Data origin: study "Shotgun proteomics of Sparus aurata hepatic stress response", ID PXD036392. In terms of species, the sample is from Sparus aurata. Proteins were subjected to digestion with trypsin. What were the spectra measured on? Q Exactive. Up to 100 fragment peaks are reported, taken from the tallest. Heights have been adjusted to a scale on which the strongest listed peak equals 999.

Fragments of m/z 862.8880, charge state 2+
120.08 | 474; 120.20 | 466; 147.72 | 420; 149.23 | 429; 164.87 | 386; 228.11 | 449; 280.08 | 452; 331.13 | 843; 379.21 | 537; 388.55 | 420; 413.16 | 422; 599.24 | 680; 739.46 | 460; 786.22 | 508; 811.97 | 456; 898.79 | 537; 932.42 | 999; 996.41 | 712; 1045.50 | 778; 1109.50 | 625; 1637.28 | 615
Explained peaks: b3 = 331.13, b4-NH3 = 413.16, b5-NH3 = 599.24, y8-CH4SO = 932.42, y8 = 996.41, y9-CH4SO = 1045.50, y9 = 1109.50
Proposed peptides:
1. QSDVWIWQM[Oxidation]EGSSR	possible
Measured neutral mass: 1723.761 Da